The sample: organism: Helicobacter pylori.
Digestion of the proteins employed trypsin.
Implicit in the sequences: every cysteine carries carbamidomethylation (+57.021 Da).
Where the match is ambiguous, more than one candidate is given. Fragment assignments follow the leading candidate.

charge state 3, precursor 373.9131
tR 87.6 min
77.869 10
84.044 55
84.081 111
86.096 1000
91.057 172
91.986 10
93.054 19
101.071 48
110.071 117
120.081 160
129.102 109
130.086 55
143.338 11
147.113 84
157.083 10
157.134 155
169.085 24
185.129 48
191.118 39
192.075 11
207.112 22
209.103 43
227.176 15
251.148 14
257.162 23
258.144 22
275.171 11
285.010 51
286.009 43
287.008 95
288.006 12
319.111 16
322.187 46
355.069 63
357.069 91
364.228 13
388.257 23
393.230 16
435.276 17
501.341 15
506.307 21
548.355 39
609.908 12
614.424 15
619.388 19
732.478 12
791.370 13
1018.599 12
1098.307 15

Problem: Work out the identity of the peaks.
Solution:
L/I immonium: 86.096
a2: 157.134
H immonium: 110.071
K-NH3 immonium: 84.081
y1-H2O: 129.102
y1: 147.113
y1-NH3: 130.086
Q-NH3 immonium: 84.044
Q immonium: 101.071
b2: 185.129
internal-LAH: 322.187
internal-AH: 209.103
y3: 388.257
y2-H2O: 257.162
y2-NH3: 258.144
b5: 506.307
b6: 619.388
y4: 501.341
y5: 614.424
internal-LL: 227.176
internal-HL: 251.148
b7: 732.478
y2: 275.171

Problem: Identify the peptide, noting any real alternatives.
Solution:
  LALAHLLLQK	almost certain

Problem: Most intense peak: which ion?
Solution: The m/z 86.096 peak is L/I immonium, meaning the immonium ion of leucine or isoleucine.

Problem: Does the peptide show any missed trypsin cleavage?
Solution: The peptide contains none.

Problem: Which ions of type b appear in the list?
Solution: b2, b5, b6 and b7.